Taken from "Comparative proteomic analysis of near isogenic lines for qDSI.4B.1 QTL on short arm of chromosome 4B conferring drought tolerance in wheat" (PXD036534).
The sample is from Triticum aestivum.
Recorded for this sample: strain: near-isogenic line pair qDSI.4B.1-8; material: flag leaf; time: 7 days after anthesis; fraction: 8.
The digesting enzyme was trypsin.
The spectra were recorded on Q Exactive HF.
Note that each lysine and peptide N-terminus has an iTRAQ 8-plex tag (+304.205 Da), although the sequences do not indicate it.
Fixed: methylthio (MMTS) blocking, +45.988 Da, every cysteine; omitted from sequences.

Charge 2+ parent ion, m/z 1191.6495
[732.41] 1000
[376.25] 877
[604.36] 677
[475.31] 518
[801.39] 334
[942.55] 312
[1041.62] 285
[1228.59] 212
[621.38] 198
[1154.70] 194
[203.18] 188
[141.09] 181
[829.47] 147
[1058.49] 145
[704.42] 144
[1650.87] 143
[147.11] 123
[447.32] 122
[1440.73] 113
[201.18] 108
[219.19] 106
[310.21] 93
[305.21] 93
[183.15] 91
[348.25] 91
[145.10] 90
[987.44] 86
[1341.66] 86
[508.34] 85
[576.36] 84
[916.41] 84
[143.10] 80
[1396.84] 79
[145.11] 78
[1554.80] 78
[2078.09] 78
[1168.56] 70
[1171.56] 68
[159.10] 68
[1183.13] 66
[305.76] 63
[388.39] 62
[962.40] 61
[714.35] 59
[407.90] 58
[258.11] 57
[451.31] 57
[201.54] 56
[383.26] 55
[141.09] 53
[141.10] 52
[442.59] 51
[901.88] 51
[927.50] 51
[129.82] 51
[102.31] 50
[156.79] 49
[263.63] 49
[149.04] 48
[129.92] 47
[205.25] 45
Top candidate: AVEQPIVIGLAADSGCGK (prob. 99%)
Mods: only the fixed ones | Chemical formula: C89[13C]14H176N26[15N]2O31S2 | Theoretical neutral mass: 2381.2908 Da | Bond coverage: 16 of 17 | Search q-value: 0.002 | Precursor neutral mass: 2381.284 Da
Labelled peaks: 258.11 -> internal-EQ | 310.21 -> internal-PIV | 348.25 -> a1 | 376.25 -> b1 | 447.32 -> a2 | 451.31 -> y1 | 475.31 -> b2 | 508.34 -> y2 | 576.36 -> a3 | 604.36 -> b3 | 704.42 -> a4 | 714.35 -> y4 | 732.41 -> b4 | 801.39 -> y5 | 829.47 -> b5 | 916.41 -> y6 | 942.55 -> b6 | 987.44 -> y7 | 1041.62 -> b7 | 1058.49 -> y8 | 1154.70 -> b8 | 1171.56 -> y9 | 1183.13 -> precursor-NH3^2+ | 1228.59 -> y10 | 1341.66 -> y11 | 1440.73 -> y12 | 1650.87 -> y14